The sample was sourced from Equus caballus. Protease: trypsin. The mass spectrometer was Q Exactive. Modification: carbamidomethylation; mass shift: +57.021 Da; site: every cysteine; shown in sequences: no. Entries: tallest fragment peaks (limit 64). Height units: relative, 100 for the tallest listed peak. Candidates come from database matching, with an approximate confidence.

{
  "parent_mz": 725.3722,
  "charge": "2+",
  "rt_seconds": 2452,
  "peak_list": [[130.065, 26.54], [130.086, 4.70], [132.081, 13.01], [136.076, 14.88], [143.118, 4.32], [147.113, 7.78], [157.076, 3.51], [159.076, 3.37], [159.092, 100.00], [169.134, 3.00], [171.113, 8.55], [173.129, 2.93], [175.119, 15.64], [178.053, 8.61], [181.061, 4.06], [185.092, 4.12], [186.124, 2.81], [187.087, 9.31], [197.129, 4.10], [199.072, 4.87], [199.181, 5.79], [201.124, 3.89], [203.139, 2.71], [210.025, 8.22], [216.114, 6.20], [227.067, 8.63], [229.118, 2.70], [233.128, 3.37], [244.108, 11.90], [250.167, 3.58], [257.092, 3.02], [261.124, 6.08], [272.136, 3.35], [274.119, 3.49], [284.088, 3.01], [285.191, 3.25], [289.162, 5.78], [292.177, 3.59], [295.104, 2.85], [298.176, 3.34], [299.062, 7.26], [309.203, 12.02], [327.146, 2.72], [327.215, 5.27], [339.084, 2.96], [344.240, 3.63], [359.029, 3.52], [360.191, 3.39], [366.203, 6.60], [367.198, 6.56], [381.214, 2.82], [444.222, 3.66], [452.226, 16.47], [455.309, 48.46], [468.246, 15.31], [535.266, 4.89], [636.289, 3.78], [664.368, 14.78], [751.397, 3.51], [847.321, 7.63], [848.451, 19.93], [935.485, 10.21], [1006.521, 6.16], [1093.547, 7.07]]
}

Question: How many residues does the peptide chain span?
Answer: The peptide is 14 residues long.

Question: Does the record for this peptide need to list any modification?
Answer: No.

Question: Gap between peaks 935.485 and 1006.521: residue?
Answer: The gap amounts to 71.036; the matching residue is alanine (A) at residue mass 71.037.

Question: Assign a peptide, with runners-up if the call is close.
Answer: LGWSASPSPVTGYK [confident, 99%]

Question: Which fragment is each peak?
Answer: 147.11 is y1+ | 367.20 is y3+ | 468.25 is y4+ | 664.37 is y6+ | 751.40 is y7+ | 848.45 is y8+ | 935.49 is y9+ | 1006.52 is y10+ | 1093.55 is y11+ | 171.11 is b2+ | 444.22 is b4+ | 130.09 is y1-NH3+ | 143.12 is a2+ | 159.08 is SA internal | 169.13 is PV-CO internal | 173.13 is VT-CO internal | 185.09 is SP internal | 197.13 is PV internal | 201.12 is VT internal | 216.11 is GW-CO internal | 244.11 is GW internal | 274.12 is WS internal | 298.18 is PVT internal | 381.21 is PSPV internal | 136.08 is imm. Y | 159.09 is imm. W

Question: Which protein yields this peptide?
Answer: Collagen alpha-1(XII) chain (COL12A1, A0A3Q2HPX3), residues 352 to 365.

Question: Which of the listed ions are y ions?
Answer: y1, y3, y4, y6, y7, y8, y9, y10 and y11.